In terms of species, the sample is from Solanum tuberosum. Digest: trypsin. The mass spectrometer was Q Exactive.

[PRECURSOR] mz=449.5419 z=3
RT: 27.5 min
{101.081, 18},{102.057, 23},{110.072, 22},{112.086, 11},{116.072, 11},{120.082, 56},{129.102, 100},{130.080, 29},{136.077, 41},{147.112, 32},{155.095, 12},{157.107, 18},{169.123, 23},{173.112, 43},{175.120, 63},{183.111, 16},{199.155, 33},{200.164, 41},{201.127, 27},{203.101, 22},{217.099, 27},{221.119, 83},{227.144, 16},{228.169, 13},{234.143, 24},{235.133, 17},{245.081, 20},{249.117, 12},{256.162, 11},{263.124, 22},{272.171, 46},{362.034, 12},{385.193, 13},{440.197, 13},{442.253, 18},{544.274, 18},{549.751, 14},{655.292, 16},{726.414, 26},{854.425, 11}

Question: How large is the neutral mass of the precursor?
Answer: Computed: 1345.604 Da. Method: (m/z − 1.00728) × 3.

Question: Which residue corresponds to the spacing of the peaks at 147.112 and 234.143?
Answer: Spacing 87.031 -> serine (S), residue mass 87.032.

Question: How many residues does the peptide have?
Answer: 11 residues.

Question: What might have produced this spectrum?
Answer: TFDEAKEEYSK - almost certain, 99%

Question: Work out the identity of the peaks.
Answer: y1-H2O (129.10); Imm-F (120.08); Imm-Y (136.08); y1 (147.11); y2 (234.14); y5 (655.29); y9++ (549.75); y7 (854.43)

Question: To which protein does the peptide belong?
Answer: Plasma membrane-associated cation-binding protein 1 (KY290_004551, A0ABQ7WDG8), residues 32 to 42; it is shared, with other genes numbering 1.

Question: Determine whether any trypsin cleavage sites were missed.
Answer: Cleavage was missed after K6, for a total of 1.

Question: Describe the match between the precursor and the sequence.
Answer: Theory gives m/z 449.5419; the error is then +0.1 ppm.

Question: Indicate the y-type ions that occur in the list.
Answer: y1, y2, y5, y7 and y9.